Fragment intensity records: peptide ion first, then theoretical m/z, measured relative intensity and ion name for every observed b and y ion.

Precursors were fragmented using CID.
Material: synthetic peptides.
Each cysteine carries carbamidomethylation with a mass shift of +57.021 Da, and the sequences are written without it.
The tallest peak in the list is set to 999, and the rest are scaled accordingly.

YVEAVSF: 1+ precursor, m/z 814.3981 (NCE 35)
mz[263.139]=50 <b2>
mz[392.182]=60 <b3>
mz[423.224]=20 <y4>
mz[463.219]=490 <b4>
mz[552.266]=60 <y5>
mz[562.287]=999 <b5>
mz[649.319]=460 <b6>

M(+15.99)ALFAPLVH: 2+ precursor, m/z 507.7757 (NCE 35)
mz[156.077]=300 <y1>
mz[219.080]=290 <b2>
mz[233.145]=50 <y4++>
mz[255.145]=10 <y2>
mz[268.663]=160 <y5++>
mz[332.164]=549 <b3>
mz[342.197]=20 <y6++>
mz[398.739]=60 <y7++>
mz[434.258]=10 <y8++>
mz[465.282]=250 <y4>
mz[479.232]=240 <b4>
mz[536.319]=390 <y5>
mz[550.269]=90 <b5>
mz[683.388]=999 <y6>
mz[796.472]=250 <y7>
mz[859.475]=370 <b8>
mz[867.509]=10 <y8>

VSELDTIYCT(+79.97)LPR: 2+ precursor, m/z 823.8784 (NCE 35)
mz[272.172]=190 <y2>
mz[316.150]=30 <b3>
mz[385.256]=130 <y3>
mz[429.234]=70 <b4>
mz[445.186]=70 <y6++>
mz[501.728]=40 <y7++>
mz[544.261]=160 <b5>
mz[552.251]=20 <y8++>
mz[566.270]=220 <y4>
mz[609.765]=60 <y9++>
mz[645.309]=120 <b6>
mz[666.307]=100 <y10++>
mz[726.300]=380 <y5>
mz[730.828]=300 <y11++>
mz[758.393]=360 <b7>
mz[774.344]=799 <y12++>
mz[889.364]=999 <y6>
mz[921.456]=140 <b8>
mz[1002.448]=210 <y7>
mz[1081.487]=60 <b9>
mz[1103.495]=220 <y8>
mz[1218.522]=190 <y9>
mz[1262.501]=20 <b10>
mz[1331.607]=40 <y10>
mz[1375.585]=50 <b11>

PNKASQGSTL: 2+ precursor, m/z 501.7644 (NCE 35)
mz[212.103]=125 <b2>
mz[233.150]=166 <y2>
mz[340.198]=83 <b3>
mz[396.217]=125 <y8++>
mz[411.235]=125 <b4>
mz[436.217]=999 <b9++>
mz[453.238]=83 <y9++>
mz[592.294]=125 <y6>
mz[626.326]=208 <b6>
mz[663.331]=83 <y7>
mz[683.347]=42 <b7>
mz[770.379]=125 <b8>
mz[791.426]=42 <y8>
mz[871.427]=83 <b9>
mz[905.469]=83 <y9>

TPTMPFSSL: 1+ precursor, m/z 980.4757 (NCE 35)
mz[431.196]=20 <b4>
mz[453.234]=20 <y4>
mz[550.287]=999 <y5>
mz[675.317]=100 <b6>
mz[681.328]=160 <y6>
mz[762.349]=70 <b7>
mz[782.375]=20 <y7>
mz[849.381]=120 <b8>
mz[879.428]=50 <y8>

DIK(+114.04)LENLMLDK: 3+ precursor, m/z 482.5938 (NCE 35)
mz[229.118]=80 <b2>
mz[253.636]=10 <y4++>
mz[262.140]=10 <y2>
mz[310.178]=10 <y5++>
mz[357.195]=30 <b5++>
mz[367.199]=40 <y6++>
mz[375.224]=80 <y3>
mz[414.217]=20 <b6++>
mz[431.721]=30 <y7++>
mz[470.759]=100 <b7++>
mz[471.256]=100 <b3>
mz[488.263]=30 <y8++>
mz[506.264]=170 <y4>
mz[536.279]=20 <b8++>
mz[584.340]=20 <b4>
mz[592.821]=10 <b9++>
mz[609.332]=999 <y9++>
mz[619.348]=30 <y5>
mz[650.334]=10 <b10++>
mz[665.874]=40 <y10++>
mz[713.383]=20 <b5>
mz[733.391]=60 <y6>
mz[827.426]=20 <b6>
mz[940.510]=10 <b7>

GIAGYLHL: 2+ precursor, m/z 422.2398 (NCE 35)
mz[132.102]=50 <y1>
mz[171.113]=310 <b2>
mz[242.150]=130 <b3>
mz[269.161]=30 <y2>
mz[299.171]=40 <b4>
mz[337.187]=110 <y6++>
mz[356.692]=140 <b7++>
mz[382.245]=90 <y3>
mz[393.729]=30 <y7++>
mz[462.235]=80 <b5>
mz[545.308]=80 <y4>
mz[575.319]=50 <b6>
mz[602.330]=280 <y5>
mz[673.367]=999 <y6>
mz[712.378]=90 <b7>

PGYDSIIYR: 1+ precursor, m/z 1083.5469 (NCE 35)
mz[338.182]=10 <y2>
mz[433.172]=160 <b4>
mz[451.266]=20 <y3>
mz[520.204]=20 <b5>
mz[564.350]=20 <y4>
mz[633.288]=80 <b6>
mz[651.382]=999 <y5>
mz[746.372]=50 <b7>
mz[766.409]=30 <y6>
mz[909.435]=40 <b8>
mz[929.473]=20 <y7>
mz[986.494]=30 <y8>

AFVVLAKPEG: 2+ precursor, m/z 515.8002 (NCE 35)
mz[219.113]=230 <b2>
mz[302.135]=359 <y3>
mz[318.181]=359 <b3>
mz[357.213]=51 <y7++>
mz[406.747]=154 <y8++>
mz[413.763]=128 <b8++>
mz[417.250]=461 <b4>
mz[430.230]=640 <y4>
mz[478.284]=179 <b9++>
mz[480.282]=102 <y9++>
mz[501.267]=999 <y5>
mz[530.334]=512 <b5>
mz[601.371]=692 <b6>
mz[614.351]=692 <y6>
mz[713.419]=615 <y7>
mz[729.466]=333 <b7>
mz[812.488]=359 <y8>

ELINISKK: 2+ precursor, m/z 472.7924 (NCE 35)
mz[243.134]=500 <b2>
mz[351.729]=333 <y6++>
mz[362.240]=333 <y3>
mz[408.271]=500 <y7++>
mz[589.367]=833 <y5>
mz[702.451]=999 <y6>

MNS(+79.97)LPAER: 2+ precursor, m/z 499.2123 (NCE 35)
mz[175.119]=30 <y1>
mz[236.629]=20 <y4++>
mz[246.091]=120 <b2>
mz[304.162]=20 <y2>
mz[375.199]=40 <y3>
mz[376.671]=10 <y6++>
mz[413.089]=70 <b3>
mz[433.692]=70 <y7++>
mz[472.251]=999 <y4>
mz[526.173]=20 <b4>
mz[585.336]=110 <y5>
mz[752.334]=140 <y6>
mz[866.377]=60 <y7>

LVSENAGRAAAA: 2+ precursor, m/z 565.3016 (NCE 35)
mz[213.160]=50 <b2>
mz[300.192]=10 <b3>
mz[303.166]=20 <y4>
mz[414.222]=40 <b8++>
mz[429.234]=20 <b4>
mz[449.741]=150 <b9++>
mz[459.267]=90 <y5>
mz[485.259]=519 <b10++>
mz[516.289]=100 <y6>
mz[520.778]=999 <b11++>
mz[543.277]=120 <b5>
mz[587.326]=40 <y7>
mz[614.314]=30 <b6>
mz[701.369]=70 <y8>
mz[827.437]=60 <b8>
mz[830.411]=30 <y9>
mz[898.474]=60 <b9>
mz[917.444]=240 <y10>
mz[969.511]=250 <b10>

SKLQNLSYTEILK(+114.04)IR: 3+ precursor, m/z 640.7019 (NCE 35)
mz[216.134]=50 <b2>
mz[229.142]=40 <b4++>
mz[265.674]=20 <y3++>
mz[288.203]=210 <y2>
mz[322.216]=90 <y4++>
mz[329.218]=30 <b3>
mz[342.706]=20 <b6++>
mz[378.758]=130 <y5++>
mz[386.222]=10 <b7++>
mz[443.279]=30 <y6++>
mz[457.277]=100 <b4>
mz[467.753]=70 <b8++>
mz[493.803]=90 <y7++>
mz[518.277]=110 <b9++>
mz[530.341]=999 <y3>
mz[571.320]=70 <b5>
mz[575.335]=200 <y8++>
mz[582.798]=360 <b10++>
mz[618.851]=120 <y9++>
mz[643.425]=30 <y4>
mz[675.393]=10 <y10++>
mz[684.404]=130 <b6>
mz[695.882]=250 <b12++>
mz[732.414]=110 <y11++>
mz[756.509]=360 <y5>
mz[771.436]=70 <b7>
mz[796.444]=120 <y12++>
mz[816.951]=210 <b13++>
mz[852.986]=120 <y13++>
mz[873.493]=310 <b14++>
mz[885.552]=150 <y6>
mz[934.499]=120 <b8>
mz[986.599]=90 <y7>
mz[1035.547]=60 <b9>
mz[1149.663]=20 <y8>
mz[1164.589]=210 <b10>
mz[1277.674]=90 <b11>
mz[1390.758]=20 <b12>

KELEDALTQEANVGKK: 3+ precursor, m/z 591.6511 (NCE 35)
mz[186.118]=10 <b3++>
mz[258.145]=20 <b2>
mz[308.692]=10 <y6++>
mz[332.229]=40 <y3>
mz[371.229]=10 <b3>
mz[373.214]=20 <y7++>
mz[431.298]=30 <y4>
mz[437.243]=40 <y8++>
mz[450.737]=50 <b8++>
mz[487.767]=100 <y9++>
mz[500.271]=20 <b4>
mz[514.767]=10 <b9++>
mz[544.309]=30 <y10++>
mz[545.341]=80 <y5>
mz[615.298]=60 <b5>
mz[616.378]=200 <y6>
mz[637.341]=30 <y12++>
mz[671.828]=20 <b12++>
mz[686.336]=120 <b6>
mz[701.862]=50 <y13++>
mz[721.362]=30 <b13++>
mz[745.420]=230 <y7>
mz[749.873]=40 <b14++>
mz[758.404]=460 <y14++>
mz[799.420]=200 <b7>
mz[813.920]=230 <b15++>
mz[822.926]=999 <y15++>
mz[873.479]=130 <y8>
mz[900.467]=60 <b8>
mz[974.527]=90 <y9>
mz[1028.526]=20 <b9>
mz[1158.648]=10 <y11>